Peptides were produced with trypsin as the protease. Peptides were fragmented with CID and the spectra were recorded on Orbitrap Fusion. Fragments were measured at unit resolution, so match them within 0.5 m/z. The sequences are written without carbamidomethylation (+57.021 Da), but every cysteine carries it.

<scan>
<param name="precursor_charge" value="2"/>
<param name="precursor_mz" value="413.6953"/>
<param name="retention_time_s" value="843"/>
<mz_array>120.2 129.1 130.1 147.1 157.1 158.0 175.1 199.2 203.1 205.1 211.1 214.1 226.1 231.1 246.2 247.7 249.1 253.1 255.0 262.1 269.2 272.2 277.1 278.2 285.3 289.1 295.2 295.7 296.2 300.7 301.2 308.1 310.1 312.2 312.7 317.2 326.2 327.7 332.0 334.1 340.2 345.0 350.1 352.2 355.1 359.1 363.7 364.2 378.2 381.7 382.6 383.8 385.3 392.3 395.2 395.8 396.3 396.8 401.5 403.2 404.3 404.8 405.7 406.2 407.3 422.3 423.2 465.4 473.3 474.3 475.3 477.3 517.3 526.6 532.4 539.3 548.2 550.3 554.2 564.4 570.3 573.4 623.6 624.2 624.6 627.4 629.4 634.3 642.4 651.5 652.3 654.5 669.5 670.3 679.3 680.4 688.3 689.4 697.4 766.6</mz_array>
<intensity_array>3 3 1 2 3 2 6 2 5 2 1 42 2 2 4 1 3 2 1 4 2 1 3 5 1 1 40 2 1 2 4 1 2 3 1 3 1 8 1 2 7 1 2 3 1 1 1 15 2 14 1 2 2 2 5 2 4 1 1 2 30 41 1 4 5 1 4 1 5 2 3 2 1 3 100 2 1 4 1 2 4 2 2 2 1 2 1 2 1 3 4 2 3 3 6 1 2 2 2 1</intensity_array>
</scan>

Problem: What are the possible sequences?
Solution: FM[Oxidation]GASAAR
Probability: 99%

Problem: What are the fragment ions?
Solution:
175.1,y1 +R
246.2,y2 +A
317.2,y3 +A
404.3,y4 +S
475.3,y5 +A
532.4,y6 +G
679.3,y7 +M[Oxidation]
295.2,b2 +FM[Oxidation]
352.2,b3 +G
423.2,b4 +A
652.3,b7 +SAA
157.1,y1-H2O
277.1,b2-H2O
395.2,a4
404.8,precursor-H2O++
680.4,y7 13C

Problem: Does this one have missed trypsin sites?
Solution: None.